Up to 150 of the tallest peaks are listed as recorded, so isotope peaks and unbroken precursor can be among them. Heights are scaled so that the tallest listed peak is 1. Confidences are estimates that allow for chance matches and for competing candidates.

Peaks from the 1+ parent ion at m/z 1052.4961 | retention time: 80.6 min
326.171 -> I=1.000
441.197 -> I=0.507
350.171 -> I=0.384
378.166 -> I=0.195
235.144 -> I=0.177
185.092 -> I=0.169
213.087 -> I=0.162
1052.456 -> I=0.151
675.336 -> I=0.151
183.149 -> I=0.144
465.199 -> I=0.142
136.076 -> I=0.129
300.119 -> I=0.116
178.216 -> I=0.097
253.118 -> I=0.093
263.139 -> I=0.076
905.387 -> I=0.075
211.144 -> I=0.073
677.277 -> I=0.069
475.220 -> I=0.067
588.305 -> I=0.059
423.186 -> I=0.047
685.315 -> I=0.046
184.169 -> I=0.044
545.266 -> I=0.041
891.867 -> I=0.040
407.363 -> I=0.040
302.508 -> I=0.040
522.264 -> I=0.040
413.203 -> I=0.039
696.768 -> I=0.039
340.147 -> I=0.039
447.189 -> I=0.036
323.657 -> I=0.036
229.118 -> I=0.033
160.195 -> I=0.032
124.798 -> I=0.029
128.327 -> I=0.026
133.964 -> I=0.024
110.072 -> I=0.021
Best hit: YVDPLDPSF, probability 0.99
Calculated mass: 1051.4862 Da
Mass error: +2.5 ppm
Species: Homo sapiens
Precursor neutral mass: 1051.489 Da
Residues the ladder does not order: Y1-V2, S8-F9
Peaks accounted for: 136.076: imm Y; 235.144: a(2); 253.118: y(2); 263.139: b(2); 300.119: int(DPS); 326.171: int(DPL); 350.171: y(3); 378.166: b(3); 413.203: int(LDPS); 441.197: int(DPLD); 447.189: y(4)-H2O; 465.199: y(4); 475.220: b(4); 588.305: b(5); 675.336: y(6); 685.315: b(6)-H2O

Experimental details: The sample comes from Homo sapiens. Sample conditions: extract: HLA-I bound peptides (immunoprecipitation). Enzyme field: none; sample not digested. Spectra were acquired by HCD fragmentation; the instrument was Orbitrap Fusion Lumos.